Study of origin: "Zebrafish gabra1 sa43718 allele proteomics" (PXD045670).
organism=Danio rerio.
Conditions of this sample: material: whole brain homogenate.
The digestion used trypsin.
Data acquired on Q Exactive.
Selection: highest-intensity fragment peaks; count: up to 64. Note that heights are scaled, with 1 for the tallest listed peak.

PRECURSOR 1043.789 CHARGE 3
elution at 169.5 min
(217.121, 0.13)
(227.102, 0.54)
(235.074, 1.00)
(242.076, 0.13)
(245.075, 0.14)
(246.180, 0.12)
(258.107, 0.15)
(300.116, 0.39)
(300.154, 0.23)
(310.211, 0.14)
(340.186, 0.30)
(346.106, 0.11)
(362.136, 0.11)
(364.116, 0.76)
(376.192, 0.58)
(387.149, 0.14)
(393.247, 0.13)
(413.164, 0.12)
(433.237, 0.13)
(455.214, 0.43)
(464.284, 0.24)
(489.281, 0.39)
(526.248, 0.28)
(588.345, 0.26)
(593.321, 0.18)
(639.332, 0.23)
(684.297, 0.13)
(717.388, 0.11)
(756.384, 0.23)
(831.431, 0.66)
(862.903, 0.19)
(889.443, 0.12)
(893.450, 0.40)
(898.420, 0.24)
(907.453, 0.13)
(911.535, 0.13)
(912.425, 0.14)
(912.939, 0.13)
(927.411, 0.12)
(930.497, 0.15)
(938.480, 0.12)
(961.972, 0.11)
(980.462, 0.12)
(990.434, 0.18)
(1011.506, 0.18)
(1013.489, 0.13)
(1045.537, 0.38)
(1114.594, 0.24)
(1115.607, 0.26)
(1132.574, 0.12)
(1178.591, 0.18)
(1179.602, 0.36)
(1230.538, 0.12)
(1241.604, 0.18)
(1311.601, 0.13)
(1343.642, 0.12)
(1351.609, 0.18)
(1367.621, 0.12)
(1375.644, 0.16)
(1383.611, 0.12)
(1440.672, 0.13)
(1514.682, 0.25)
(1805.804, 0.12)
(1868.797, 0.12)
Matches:
1. M(ox)SEPEIDALMQGQEDENGM(ox)VHYEAFVK [favoured]
2. M(ox)SEPEIDALM(ox)QGQEDENGMVHYEAFVK [outside chance]
Positional isomers that this scan does not fully resolve.
Annotated peaks (top candidate): 235.074 (b2+), 246.180 (y2+), 300.116 (b3-CH4SO+), 300.154 (internal IDA), 340.186 (internal PEI), 346.106 (b3-H2O+), 364.116 (b3+), 393.247 (y3+), 455.214 (internal PEID), 464.284 (y4+), 526.248 (internal PEIDA), 593.321 (y5+), 639.332 (internal PEIDAL), 756.384 (y6+), 893.450 (y7+), 990.434 (y17-NH3++), 1132.574 (y10-CH4SO+), 1351.609 (y24-CH4SO++), 1383.611 (y24++), 1868.797 (y16+)